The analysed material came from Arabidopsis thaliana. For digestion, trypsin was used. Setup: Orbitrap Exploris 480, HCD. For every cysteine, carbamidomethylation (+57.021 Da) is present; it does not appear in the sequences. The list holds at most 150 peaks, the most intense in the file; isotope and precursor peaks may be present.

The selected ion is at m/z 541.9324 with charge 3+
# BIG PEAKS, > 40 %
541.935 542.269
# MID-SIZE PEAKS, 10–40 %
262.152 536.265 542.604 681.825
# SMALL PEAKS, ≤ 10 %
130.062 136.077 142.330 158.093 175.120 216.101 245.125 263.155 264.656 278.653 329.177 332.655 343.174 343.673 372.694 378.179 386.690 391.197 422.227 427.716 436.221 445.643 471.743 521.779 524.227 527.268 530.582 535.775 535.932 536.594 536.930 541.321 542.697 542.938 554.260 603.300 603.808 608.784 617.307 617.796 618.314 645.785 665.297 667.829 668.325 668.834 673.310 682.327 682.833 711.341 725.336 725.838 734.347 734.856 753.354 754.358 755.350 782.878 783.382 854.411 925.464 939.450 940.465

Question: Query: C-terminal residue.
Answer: That is arginine (R).

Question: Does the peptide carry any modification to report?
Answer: No, there is none to report.

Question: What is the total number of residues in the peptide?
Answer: It has 13 residues.

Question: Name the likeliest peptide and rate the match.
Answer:
#1 RNREESVAQYESR	99%

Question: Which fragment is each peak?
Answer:
- 541.935: p³⁺
- 542.269: p³⁺ isotope
- 542.604: p³⁺ 2nd isotope
- 262.152: y2
- 681.825: b11²⁺
- 536.265: p-NH3³⁺
- 682.327: b11²⁺ isotope
- 753.354: y6
- 542.938: p³⁺ 3rd isotope
- 535.775: b9²⁺
- 175.120: y1
- 136.077: Y immonium
- 554.260: y4
- 617.307: b10²⁺
- 343.174: b5²⁺
- 734.347: y12²⁺
- 755.350: b6-NH3
- 682.833: b11²⁺ 2nd isotope
- 725.838: y12-NH3²⁺
- 158.093: y1-NH3
- 734.856: y12²⁺ isotope
- 939.450: y8
- 535.932: p-H2O³⁺
- 754.358: y6 isotope
- 471.743: b8²⁺
- 386.690: b6²⁺
- 245.125: y2-NH3
- 673.310: b11-NH3²⁺
- 854.411: b7-NH3
- 343.673: b5²⁺ isotope
- 725.336: b12²⁺
- 263.155: y2 isotope
- 436.221: b7²⁺
- 608.784: b10-NH3²⁺
- 925.464: b8-NH3
- 378.179: b6-NH3²⁺
- 278.653: b4²⁺
- 391.197: y3
- 427.716: b7-NH3²⁺
- 665.297: y5-NH3
- 332.655: y5-H2O²⁺

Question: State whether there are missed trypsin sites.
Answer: missed=2; after R1 and R3.

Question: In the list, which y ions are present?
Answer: y1, y2, y3, y4, y6, y8 and y12.